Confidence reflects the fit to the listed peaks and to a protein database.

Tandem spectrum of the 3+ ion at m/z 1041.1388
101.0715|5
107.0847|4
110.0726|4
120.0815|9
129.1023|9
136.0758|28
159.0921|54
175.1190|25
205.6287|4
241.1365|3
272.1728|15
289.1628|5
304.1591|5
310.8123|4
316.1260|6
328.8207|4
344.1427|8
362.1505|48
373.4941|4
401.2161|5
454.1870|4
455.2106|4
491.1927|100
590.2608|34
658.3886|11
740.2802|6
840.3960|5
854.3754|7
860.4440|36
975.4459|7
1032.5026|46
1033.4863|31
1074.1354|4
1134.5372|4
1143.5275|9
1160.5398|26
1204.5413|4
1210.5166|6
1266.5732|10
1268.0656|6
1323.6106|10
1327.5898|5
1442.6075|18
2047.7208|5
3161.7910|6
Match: (+27.99)-FWEVISDEHGVDPTGTYQGDSDLQLER
Estimated probability: 35%
Competing matches: something else (65%)
Observed mass: 3120.395 Da
Explained peaks:
ion	m/z
Q immonium	101.07
H immonium	110.07
F immonium	120.08
Y immonium	136.08
W immonium	159.09
y1	175.12
y2	304.16
int. WE	316.13
b2-H2O	344.14
b2	362.15
b3	491.19
b4	590.26
y5	658.39
y15^2+	840.40
y7	860.44
y9	1032.50
y10-NH3	1143.53
y10	1160.54
b10-H2O	1210.52
y23^2+	1266.57
y11	1323.61
b11	1327.59
b12	1442.61

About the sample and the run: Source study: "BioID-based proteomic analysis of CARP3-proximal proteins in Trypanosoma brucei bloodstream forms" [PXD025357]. The analysed material came from Trypanosoma brucei. Conditions of this sample: material: cells; time: bloodstream form. Proteolytic enzyme: trypsin. Run on Q Exactive. Multiply charged fragments may be listed at their singly charged m/z, since the data were charge-deconvoluted.